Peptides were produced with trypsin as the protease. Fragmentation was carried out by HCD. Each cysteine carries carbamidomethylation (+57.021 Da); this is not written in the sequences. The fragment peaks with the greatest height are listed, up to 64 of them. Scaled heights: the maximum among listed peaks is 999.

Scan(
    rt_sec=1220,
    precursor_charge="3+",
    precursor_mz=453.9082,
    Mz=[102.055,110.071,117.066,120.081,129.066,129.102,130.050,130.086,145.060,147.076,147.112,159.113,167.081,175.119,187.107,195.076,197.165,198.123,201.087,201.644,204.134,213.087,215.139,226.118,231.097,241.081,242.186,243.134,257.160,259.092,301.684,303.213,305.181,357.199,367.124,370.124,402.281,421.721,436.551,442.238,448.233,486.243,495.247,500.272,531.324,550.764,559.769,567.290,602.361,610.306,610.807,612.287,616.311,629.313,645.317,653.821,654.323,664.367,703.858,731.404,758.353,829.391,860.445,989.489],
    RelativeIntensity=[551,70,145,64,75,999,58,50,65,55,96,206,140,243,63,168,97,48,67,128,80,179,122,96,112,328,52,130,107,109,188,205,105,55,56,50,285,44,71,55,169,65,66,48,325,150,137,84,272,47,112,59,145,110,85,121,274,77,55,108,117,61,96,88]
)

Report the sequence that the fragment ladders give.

The precursor ion (m/z 453.9082, charge 3+) has a neutral mass of 1358.703 Da.

Reading the y ions from the C-terminus, with water plus a proton (19.018) as the start:
y1 175.119: +156.101 = R
y2 303.213: +128.094 = K
y3 402.281: +99.068 = V
y4 531.324: +129.043 = E
y5 602.361: +71.037 = A
y6 731.404: +129.043 = E
y7 860.445: +129.041 = E
y8 989.489: +129.044 = E
Delta (MH+ - last y): 370.22 = an unresolved gap

The b series goes from the N-terminus, and its starting value is a proton (1.007):
b2 242.186: +241.179 = a gap that may be K + L/I (this step gives no order)
b4 500.272: +258.086 = possibly E + E
b5 629.313: +129.041 = E
b6 758.353: +129.040 = E
b7 829.391: +71.038 = A

Given the precursor mass, the b ion at 242.186 and the y ion at 989.489 break bonds that are 129.04 apart: E

Together the steps give [241.179]EEEEAEVKR, with each open stretch written as its mass.

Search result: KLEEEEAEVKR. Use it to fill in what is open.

KL accounts for the 241.179 gap (calc. 241.179).
Its calculated mass is 1358.704 Da, and the precursor gives 1358.703.

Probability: 99%
Assignments:
m/z 102.055: imm. E
m/z 531.324: y4
m/z 402.281: y3
m/z 602.361: y5
m/z 175.119: y1
m/z 303.213: y2
m/z 301.684: y5^2
m/z 448.233: precursor-17^3
m/z 550.764: y9-18^2
m/z 616.311: y10^2
m/z 559.769: y9^2
m/z 201.644: y3^2
m/z 758.353: b6
m/z 629.313: b5
m/z 731.404: y6
m/z 257.160: y4-18^2
m/z 860.445: y7
m/z 989.489: y8
m/z 495.247: y8^2
m/z 486.243: y8-18^2
m/z 829.391: b7
m/z 612.287: b5-17
m/z 357.199: y6-18^2
m/z 242.186: b2
m/z 500.272: b4
m/z 421.721: y7-18^2